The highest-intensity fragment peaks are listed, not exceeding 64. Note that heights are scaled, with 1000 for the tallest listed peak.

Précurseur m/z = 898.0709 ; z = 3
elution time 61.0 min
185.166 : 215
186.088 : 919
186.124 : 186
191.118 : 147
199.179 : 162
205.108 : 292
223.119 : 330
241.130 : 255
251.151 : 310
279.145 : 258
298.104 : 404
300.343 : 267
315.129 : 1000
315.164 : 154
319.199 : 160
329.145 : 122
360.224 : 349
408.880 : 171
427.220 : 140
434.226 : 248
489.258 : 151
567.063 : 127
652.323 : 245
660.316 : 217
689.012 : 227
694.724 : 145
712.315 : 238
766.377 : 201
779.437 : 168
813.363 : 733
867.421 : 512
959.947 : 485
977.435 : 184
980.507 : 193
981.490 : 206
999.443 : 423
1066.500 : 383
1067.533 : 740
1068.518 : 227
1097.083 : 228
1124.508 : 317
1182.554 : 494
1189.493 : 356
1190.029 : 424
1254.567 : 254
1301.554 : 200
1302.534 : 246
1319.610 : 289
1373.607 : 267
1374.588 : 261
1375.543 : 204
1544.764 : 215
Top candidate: ANEMDNVYHDIAHDSLTNYENVK
Probability correct: 0.99
Other contenders: none
Mods: none
Formula: C114H170N32O42S
Precursor mass error: +1.4 ppm
Backbone bonds with an ion: 14 of 22
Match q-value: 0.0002
Protein's organism: Plasmodium falciparum
Peak assignments:
185.166 : 215 <unassigned>
186.088 : 919 <b2>
186.124 : 186 <unassigned>
191.118 : 147 <unassigned>
199.179 : 162 <unassigned>
205.108 : 292 <unassigned>
223.119 : 330 <unassigned>
241.130 : 255 <unassigned>
251.151 : 310 <unassigned>
279.145 : 258 <unassigned>
298.104 : 404 <b3-NH3>
300.343 : 267 <unassigned>
315.129 : 1000 <b3>
315.164 : 154 <unassigned>
319.199 : 160 <unassigned>
329.145 : 122 <internal DNV>
360.224 : 349 <y3>
408.880 : 171 <unassigned>
427.220 : 140 <unassigned>
434.226 : 248 <unassigned>
489.258 : 151 <y4>
567.063 : 127 <unassigned>
652.323 : 245 <y5>
660.316 : 217 <y11++>
689.012 : 227 <unassigned>
694.724 : 145 <unassigned>
712.315 : 238 <unassigned>
766.377 : 201 <y6>
779.437 : 168 <unassigned>
813.363 : 733 <unassigned>
867.421 : 512 <y7>
959.947 : 485 <y16++>
977.435 : 184 <unassigned>
980.507 : 193 <y8>
981.490 : 206 <unassigned>
999.443 : 423 <unassigned>
1066.500 : 383 <y18++>
1067.533 : 740 <y9>
1068.518 : 227 <unassigned>
1097.083 : 228 <unassigned>
1124.508 : 317 <unassigned>
1182.554 : 494 <y10>
1189.493 : 356 <unassigned>
1190.029 : 424 <unassigned>
1254.567 : 254 <unassigned>
1301.554 : 200 <unassigned>
1302.534 : 246 <b11>
1319.610 : 289 <y11>
1373.607 : 267 <y12-NH3>
1374.588 : 261 <unassigned>
1375.543 : 204 <unassigned>
1544.764 : 215 <unassigned>

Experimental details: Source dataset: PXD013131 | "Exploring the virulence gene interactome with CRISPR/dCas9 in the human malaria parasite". Sample from Plasmodium falciparum 3D7. Conditions of this sample: strain: 3D7. The sample was digested using trypsin. Measured on Q Exactive HF-X (HCD).